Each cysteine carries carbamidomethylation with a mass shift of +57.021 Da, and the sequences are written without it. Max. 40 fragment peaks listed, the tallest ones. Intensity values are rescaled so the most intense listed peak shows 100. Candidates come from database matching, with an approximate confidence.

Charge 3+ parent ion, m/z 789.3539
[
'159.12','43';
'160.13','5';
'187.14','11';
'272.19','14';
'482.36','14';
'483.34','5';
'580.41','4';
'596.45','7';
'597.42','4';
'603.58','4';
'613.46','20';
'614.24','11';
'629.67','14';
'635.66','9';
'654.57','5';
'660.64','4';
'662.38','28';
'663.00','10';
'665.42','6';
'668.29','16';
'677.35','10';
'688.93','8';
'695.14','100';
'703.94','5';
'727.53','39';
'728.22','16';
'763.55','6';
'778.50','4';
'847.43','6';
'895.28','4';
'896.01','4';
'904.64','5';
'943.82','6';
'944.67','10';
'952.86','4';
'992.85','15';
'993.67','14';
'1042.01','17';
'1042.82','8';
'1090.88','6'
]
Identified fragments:
y(2) 272.19
y(4) 482.36
y(5) 596.45
y(6) 763.55
y(15)++ 943.82
y(17)++ 1042.01
y(17)+++ 695.14
y(18)+++ 727.53
b(2) 187.14
b(12)++ 662.38
y(6)-H3PO4 665.42
y(7)-H3PO4 778.50
y(15)-H3PO4++ 895.28
b(12)-H3PO4++ 613.46
a(2) 159.12
y(4) iso1 483.34
Hits: {"SVPPVARSS[+79.9663]PQHS[+79.9663]LS[+79.9663]NPLPR": "55%", "SVPPVARS[+79.9663]SPQHS[+79.9663]LS[+79.9663]NPLPR": "25%", "SVPPVARS[+79.9663]S[+79.9663]PQHSLS[+79.9663]NPLPR": "15%"}
From protein: Serine/threonine-protein kinase tousled-like 2 (TLK2, Q86UE8)

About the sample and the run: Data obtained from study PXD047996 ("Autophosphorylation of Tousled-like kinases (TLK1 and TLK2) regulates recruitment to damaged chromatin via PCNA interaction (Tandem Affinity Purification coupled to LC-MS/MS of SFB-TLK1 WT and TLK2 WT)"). Sample source (organism): Homo sapiens. The study asks how Tousled-like kinases TLK1 and TLK2 are recruited to damaged chromatin. This dataset holds tandem affinity purification mass spectrometry of tagged wild-type TLK1 and TLK2 expressed in HEK293T cells to identify their interaction partners. Sample conditions: strain: HEK293T; material: cell lysate, soluble fraction; genotype: overexpression of SFB-tagged TLK2 wild type; treatment: bait SFB-TLK2; time: 24 hours after transfection; medium: DMEM with 10% fetal bovine serum; extract: tandem affinity purification (streptavidin, S-protein). Instrument used: Orbitrap Fusion. Fragment tolerance: 0.5 m/z.